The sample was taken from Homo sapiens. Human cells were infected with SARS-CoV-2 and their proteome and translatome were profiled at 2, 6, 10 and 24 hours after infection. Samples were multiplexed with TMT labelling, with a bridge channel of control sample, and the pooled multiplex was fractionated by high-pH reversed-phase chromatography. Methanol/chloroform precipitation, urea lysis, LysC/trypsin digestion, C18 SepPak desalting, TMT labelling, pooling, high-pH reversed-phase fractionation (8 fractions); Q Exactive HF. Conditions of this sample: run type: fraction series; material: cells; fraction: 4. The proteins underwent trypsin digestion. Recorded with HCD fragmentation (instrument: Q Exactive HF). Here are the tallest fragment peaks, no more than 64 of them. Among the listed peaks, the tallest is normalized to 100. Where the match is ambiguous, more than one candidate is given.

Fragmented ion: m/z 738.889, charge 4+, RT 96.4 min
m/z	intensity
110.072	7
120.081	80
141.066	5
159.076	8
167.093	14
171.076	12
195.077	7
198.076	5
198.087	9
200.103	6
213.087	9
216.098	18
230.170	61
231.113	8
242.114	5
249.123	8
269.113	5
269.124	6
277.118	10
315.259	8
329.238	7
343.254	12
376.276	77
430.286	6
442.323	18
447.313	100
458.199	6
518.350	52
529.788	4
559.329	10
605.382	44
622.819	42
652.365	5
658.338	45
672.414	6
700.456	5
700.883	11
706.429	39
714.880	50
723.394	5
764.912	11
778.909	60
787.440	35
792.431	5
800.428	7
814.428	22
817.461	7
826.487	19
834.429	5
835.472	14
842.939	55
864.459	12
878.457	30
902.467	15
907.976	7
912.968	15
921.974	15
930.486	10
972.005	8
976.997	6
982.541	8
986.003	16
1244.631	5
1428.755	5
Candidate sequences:
  (tmt)-LSELDDRADALQAGASQFETSAAK(tmt) - 0.99
Formula: C120[13C]8H208N32[15N]2O45
Monoisotopic mass: 2951.5242 Da
Marked peaks: 120.08 [immonium F]; 141.07 [int. AS-H2O]; 159.08 [int. AS]; 198.09 [int. SQ-H2O]; 200.10 [int. QA]; 216.10 [int. SQ]; 230.17 [tag ion]; 249.12 [int. FE-CO]; 277.12 [int. FE]; 315.26 [a1]; 343.25 [b1]; 376.28 [y1]; 430.29 [b2]; 447.31 [y2]; 458.20 [int. DDRA]; 518.35 [y3]; 529.79 [b7²⁺]; 559.33 [b3]; 605.38 [y4]; 622.82 [b9²⁺]; 658.34 [b10²⁺]; 672.41 [b4]; 706.43 [y5]; 714.88 [b11²⁺]; 778.91 [b12²⁺]; 787.44 [b5]; 814.43 [b13²⁺]; 817.46 [y6-H2O]; 834.43 [b14-NH3²⁺]; 835.47 [y6]; 842.94 [b14²⁺]; 878.46 [b15²⁺]; 902.47 [b6]; 912.97 [b16-H2O²⁺]; 921.97 [b16²⁺]; 977.00 [b17-H2O²⁺]; 982.54 [y7]; 986.00 [b17²⁺]; 1244.63 [b9]; 1428.76 [b11]